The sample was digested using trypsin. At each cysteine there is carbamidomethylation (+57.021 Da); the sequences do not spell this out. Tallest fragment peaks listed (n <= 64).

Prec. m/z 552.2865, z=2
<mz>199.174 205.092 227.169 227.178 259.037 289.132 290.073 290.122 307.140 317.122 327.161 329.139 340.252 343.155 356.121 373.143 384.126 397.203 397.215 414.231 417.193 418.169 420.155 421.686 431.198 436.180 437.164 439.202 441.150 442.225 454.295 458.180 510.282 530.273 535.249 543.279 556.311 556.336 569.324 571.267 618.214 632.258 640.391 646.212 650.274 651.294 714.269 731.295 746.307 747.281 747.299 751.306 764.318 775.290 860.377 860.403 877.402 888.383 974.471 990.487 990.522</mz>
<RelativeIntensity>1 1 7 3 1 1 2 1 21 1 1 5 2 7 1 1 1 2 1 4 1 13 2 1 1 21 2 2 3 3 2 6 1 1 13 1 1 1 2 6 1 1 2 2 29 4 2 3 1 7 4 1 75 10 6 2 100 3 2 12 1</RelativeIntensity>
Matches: {"LIINDVECK": 0.99}
Modified residues: only the fixed ones | Mass error: -9.8 ppm | Share of listed intensity explained: 77% | Bond coverage: 7 of 8 | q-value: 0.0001 | Observed mass: 1102.558 Da
Peak annotations: 307.140 (y2+), 436.180 (y3+), 535.249 (y4+), 650.274 (y5+), 764.318 (y6+), 877.402 (y7+), 439.202 (y7++), 990.487 (y8+), 227.178 (b2+), 340.252 (b3+), 454.295 (b4+), 569.324 (b5+), 289.132 (y2-H2O+), 418.169 (y3-H2O+), 632.258 (y5-H2O+), 317.122 (y5-NH3++), 746.307 (y6-H2O+), 747.299 (y6-NH3+), 860.377 (y7-NH3+), 543.279 (p-H2O++), 442.225 (int(INDV)), 458.180 (int(NDVE))